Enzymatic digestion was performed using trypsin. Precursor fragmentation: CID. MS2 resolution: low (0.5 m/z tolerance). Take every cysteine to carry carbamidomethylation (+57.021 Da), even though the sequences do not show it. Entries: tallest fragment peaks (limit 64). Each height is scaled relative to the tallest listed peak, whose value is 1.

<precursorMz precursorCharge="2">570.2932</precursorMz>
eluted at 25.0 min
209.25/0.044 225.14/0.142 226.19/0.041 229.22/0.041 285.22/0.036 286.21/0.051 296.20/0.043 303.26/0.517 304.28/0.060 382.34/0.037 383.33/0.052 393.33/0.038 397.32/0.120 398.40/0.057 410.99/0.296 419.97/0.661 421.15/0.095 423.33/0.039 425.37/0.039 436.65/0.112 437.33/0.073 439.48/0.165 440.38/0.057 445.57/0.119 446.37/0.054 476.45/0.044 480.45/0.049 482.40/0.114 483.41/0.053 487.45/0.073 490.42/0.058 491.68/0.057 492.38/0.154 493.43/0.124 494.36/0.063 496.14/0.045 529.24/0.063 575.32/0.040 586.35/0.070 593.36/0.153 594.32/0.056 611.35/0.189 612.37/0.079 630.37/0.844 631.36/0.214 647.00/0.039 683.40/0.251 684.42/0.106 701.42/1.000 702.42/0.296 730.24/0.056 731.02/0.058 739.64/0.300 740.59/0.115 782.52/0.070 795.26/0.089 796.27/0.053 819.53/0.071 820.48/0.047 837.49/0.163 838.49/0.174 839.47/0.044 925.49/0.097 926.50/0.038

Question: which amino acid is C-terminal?
It is arginine (R).

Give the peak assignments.
303.26 = y2; 529.24 = y4; 630.37 = y5; 701.42 = y6; 838.49 = y7; 419.97 = y7^2; 925.49 = y8; 611.35 = b6; 837.49 = b8; 286.21 = y2-17; 683.40 = y6-18; 492.38 = b5-18; 593.36 = b6-18; 819.53 = b8-18; 594.32 = b6-18 M+1; 631.36 = y5 M+1; 702.42 = y6 M+1; 839.47 = y7 M+1; 926.50 = y8 M+1

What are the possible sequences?
LTSHATPEQR, confident

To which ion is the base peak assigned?
The ion y6 accounts for m/z 701.42: the last 6 residues (ATPEQR), charge 1+.